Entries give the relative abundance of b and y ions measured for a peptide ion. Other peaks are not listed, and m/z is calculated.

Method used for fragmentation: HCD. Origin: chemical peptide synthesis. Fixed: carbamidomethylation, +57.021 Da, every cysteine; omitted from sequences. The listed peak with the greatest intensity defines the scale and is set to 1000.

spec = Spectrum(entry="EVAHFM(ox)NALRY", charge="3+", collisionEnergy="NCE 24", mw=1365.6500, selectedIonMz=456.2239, peak_list=[(182.081, 73, "y1"), (226.137, 13, "y3++"), (229.118, 23, "b2"), (261.655, 34, "y4++"), (318.677, 19, "y5++"), (338.182, 193, "y2"), (451.266, 1000, "y3"), (465.729, 70, "y7++"), (522.303, 199, "y4"), (534.258, 105, "y8++"), (569.777, 464, "y9++"), (584.283, 43, "b5"), (619.311, 140, "y10++"), (636.346, 239, "y5"), (783.382, 12, "y6"), (930.450, 31, "y7")])

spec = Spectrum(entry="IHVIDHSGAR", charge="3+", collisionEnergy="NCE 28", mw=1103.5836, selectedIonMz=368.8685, peak_list=[(175.119, 125, "y1"), (195.608, 13, "y4++"), (246.156, 19, "y2"), (251.150, 688, "b2"), (264.138, 362, "y5++"), (303.178, 352, "y3"), (321.651, 313, "y6++"), (350.219, 181, "b3"), (358.198, 69, "b6++"), (378.193, 429, "y7++"), (390.210, 1000, "y4"), (401.714, 16, "b7++"), (427.728, 718, "y8++"), (463.303, 13, "b4"), (496.257, 327, "y9++"), (527.268, 399, "y5"), (578.330, 150, "b5"), (642.295, 597, "y6"), (755.379, 349, "y7"), (854.448, 78, "y8")])

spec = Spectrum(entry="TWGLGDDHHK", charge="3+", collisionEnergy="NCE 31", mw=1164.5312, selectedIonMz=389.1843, peak_list=[(147.113, 263, "y1"), (211.119, 34, "y3++"), (268.632, 29, "y4++"), (284.172, 382, "y2"), (288.134, 188, "b2"), (326.146, 38, "y5++"), (345.156, 32, "b3"), (354.657, 166, "y6++"), (411.199, 82, "y7++"), (421.231, 265, "y3"), (439.709, 131, "y8++"), (536.258, 162, "y4"), (630.288, 41, "b6"), (651.284, 97, "y5"), (708.306, 1000, "y6"), (821.390, 38, "y7"), (878.411, 105, "y8")])

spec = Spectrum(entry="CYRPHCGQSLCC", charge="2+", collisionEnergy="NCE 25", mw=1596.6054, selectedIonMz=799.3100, peak_list=[(339.079, 844, "y2"), (480.202, 283, "b3"), (573.732, 259, "b9++"), (630.274, 133, "b10++"), (710.289, 1000, "b11++"), (714.314, 302, "b5"), (719.295, 79, "y11++"), (874.345, 141, "b6"), (884.306, 101, "y7"), (1059.425, 228, "b8"), (1118.418, 243, "y9"), (1259.541, 574, "b10")])

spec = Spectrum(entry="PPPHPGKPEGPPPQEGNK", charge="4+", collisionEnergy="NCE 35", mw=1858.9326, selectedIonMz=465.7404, peak_list=[(147.113, 132, "y1"), (195.113, 153, "b2"), (215.116, 115, "b4++"), (318.177, 230, "y3"), (332.175, 472, "b10+++"), (364.526, 766, "b11+++"), (385.196, 114, "y7++"), (396.877, 581, "b12+++"), (404.727, 81, "b8++"), (429.224, 583, "b4"), (429.228, 583, "b13+++"), (447.220, 278, "y4"), (469.248, 138, "b9++"), (497.759, 642, "b10++"), (546.285, 444, "b11++"), (575.278, 134, "y5"), (575.280, 134, "y11++"), (588.301, 258, "y17+++"), (672.331, 1000, "y6"), (769.384, 595, "y7")])

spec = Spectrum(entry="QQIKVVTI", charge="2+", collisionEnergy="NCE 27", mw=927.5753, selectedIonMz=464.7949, peak_list=[(132.102, 497, "y1"), (233.150, 1000, "y2"), (257.124, 115, "b2"), (332.218, 37, "y3"), (348.724, 16, "b6++"), (370.208, 40, "b3"), (399.248, 129, "b7++"), (431.286, 15, "y4"), (498.303, 20, "b4"), (559.381, 180, "y5"), (597.372, 66, "b5"), (672.465, 222, "y6"), (696.440, 119, "b6"), (797.488, 76, "b7"), (800.524, 21, "y7")])